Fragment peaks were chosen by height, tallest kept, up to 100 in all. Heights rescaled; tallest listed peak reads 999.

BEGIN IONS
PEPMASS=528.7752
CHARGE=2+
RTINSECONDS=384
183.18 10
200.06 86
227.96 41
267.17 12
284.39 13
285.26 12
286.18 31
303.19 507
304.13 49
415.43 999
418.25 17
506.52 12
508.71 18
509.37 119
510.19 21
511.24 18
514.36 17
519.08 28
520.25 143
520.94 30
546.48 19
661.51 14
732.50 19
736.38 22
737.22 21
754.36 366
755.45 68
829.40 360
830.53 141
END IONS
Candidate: NIPGEKDQR
Est. probability: 0.99
Mods: none
Chemical formula: C43H73N15O16
Theoretical neutral mass: 1055.5360 Da
Precursor mass error: -0.1 ppm
Order not fixed by the main ion series: N1-I2, P3-K6, Q8-R9
Annotated peaks:
m/z 200.06: a2
m/z 286.18: y2-NH3
m/z 303.19: y2
m/z 415.43: y7^2
m/z 418.25: y3
m/z 736.38: b7-H2O
m/z 754.36: b7
m/z 755.45: b7 M+1
m/z 829.40: y7
m/z 830.53: y7 M+1

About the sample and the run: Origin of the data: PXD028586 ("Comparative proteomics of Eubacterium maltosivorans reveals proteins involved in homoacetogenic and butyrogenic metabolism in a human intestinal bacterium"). This sample is of Eubacterium maltosivorans origin. Eubacterium maltosivorans, a human intestinal acetogen, was grown on lactate plus acetate, on H2/CO2, or on glucose to find proteins involved in lactate use and in the Wood-Ljungdahl pathway. Cell proteomes from each growth condition (three biological replicates each) were compared. Sample details: material: cells; time: late exponential phase. Digestion protease: trypsin. Note that the data were acquired on LTQ Orbitrap with CID fragmentation. Fragments were measured at unit resolution, so match them within 0.5 m/z.